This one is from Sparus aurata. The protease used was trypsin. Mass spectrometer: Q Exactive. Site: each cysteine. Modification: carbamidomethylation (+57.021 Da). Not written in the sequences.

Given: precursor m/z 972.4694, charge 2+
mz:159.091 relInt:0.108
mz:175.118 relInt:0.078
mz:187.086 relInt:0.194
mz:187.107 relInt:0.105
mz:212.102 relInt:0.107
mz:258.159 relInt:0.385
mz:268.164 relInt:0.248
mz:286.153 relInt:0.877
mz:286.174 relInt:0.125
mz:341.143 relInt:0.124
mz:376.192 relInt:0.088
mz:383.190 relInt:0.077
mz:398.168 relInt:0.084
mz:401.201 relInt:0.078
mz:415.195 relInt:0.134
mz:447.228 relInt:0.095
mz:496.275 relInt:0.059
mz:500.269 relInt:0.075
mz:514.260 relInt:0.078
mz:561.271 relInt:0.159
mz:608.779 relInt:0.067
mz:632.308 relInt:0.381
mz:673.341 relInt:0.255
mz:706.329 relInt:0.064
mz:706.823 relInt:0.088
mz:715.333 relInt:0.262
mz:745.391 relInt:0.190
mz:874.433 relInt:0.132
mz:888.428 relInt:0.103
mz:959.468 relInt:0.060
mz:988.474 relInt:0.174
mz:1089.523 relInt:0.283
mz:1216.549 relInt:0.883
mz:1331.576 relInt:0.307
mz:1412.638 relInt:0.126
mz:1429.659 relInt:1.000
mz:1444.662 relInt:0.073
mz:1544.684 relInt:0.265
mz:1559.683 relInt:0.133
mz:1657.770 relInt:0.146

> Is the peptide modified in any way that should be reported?
No, none to report.

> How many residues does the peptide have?
Length: 17 residues.

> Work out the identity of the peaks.
175.12 y1 | 187.11 b2 | 268.16 b3-H2O | 286.17 b3 | 401.20 internal SVVD | 500.27 b5 | 608.78 y10^2 | 673.34 y5 | 888.43 y7 | 959.47 y8 | 1216.55 y10 | 1331.58 y11 | 1444.66 y12 | 1559.68 y13

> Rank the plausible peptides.
  VSVVDIDPCASQPCQLR: 99%
Looks chimeric with: VWLDPNETNEIANANSR (2+), giving 286.15 b2 | 376.19 y3 | 447.23 y4 | 514.26 b4 | 561.27 y5 | 632.31 y6 | 745.39 y7 | 874.43 y8 | 988.47 y9 | 1089.52 y10 | 1429.66 y13 | 1544.68 y14 | 1657.77 y15